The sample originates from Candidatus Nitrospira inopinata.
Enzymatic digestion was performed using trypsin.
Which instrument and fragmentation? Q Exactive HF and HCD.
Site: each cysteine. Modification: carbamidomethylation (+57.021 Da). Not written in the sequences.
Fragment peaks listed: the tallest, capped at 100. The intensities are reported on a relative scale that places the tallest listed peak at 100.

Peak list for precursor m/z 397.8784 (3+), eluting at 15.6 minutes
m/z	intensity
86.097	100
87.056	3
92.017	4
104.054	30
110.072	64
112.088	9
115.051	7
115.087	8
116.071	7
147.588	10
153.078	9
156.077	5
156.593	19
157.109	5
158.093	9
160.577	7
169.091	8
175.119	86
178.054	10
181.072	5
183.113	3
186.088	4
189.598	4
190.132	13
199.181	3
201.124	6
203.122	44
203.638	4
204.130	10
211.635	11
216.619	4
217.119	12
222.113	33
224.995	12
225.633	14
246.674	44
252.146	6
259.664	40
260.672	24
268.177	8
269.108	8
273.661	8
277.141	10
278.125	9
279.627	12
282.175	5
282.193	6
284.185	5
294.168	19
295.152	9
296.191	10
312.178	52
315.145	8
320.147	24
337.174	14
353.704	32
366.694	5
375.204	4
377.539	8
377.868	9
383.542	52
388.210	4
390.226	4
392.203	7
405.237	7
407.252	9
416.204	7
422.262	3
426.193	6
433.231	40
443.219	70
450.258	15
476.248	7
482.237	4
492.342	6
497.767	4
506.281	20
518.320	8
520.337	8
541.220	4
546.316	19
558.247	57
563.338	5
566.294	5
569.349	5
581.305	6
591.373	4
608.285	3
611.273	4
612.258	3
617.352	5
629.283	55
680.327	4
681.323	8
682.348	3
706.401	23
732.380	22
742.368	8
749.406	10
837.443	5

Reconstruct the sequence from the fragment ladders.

Precursor record: m/z 397.8784 | charge 3+ | neutral mass 1190.613 Da.

With water plus a proton (19.018) as the starting point, the y ladder from the C-terminus reads:
y1 175.119: +156.101 = R
y2 312.178: +137.059 = H
y3 443.219: +131.041 = M
y4 558.247: +115.028 = D
y5 629.283: +71.036 = A
y6 742.368: +113.085 = L/I
Difference between MH+ and the last y ion: 449.25 = an unresolved gap

Reading the b ions from the N-terminus, with a proton (1.007) as the start:
b1 181.072: +180.065 = H with the terminal +43.01
b2 337.174: +156.102 = R
b3 450.258: +113.084 = L/I
b4 563.338: +113.080 = L/I
b(n) 749.406: +186.068 = a gap that could be W, or A + D, or E + G
Step from the final b ion to the whole peptide (MH+ - H2O): 424.20 = an unresolved gap

The matched sequence, (+43.01)-HRLLADMHR, has a theoretical mass of 1190.609 Da. Note that the steps do not separate L from I.

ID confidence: 90%
Peaks accounted for:
imm(L/I) 86.10
imm(M) 104.05
imm(H) 110.07
imm(R-17) 112.09
a1 153.08
y2^2 156.59
y1-18 157.11
y1-17 158.09
b2-17^2 160.58
b2^2 169.09
y1 175.12
b1 181.07
b3-17^2 217.12
y3^2 222.11
b3^2 225.63
MH internal 269.11
b4-17^2 273.66
y4^2 279.63
b4^2 282.18
y2-18 294.17
y2-17 295.15
y2 312.18
y5^2 315.15
b2-17 320.15
b2 337.17
b6-17^2 366.69
b6^2 375.20
precursor-17^3 392.20
a3 422.26
y3-17 426.19
b3-17 433.23
y3 443.22
b3 450.26
y8-17^2 497.77
y8^2 506.28
y4-17 541.22
b4-17 546.32
y4 558.25
b4 563.34
y5-18 611.27
y5-17 612.26
b5-17 617.35
y5 629.28
b6-17 732.38
y6 742.37
b6 749.41
y7-18 837.44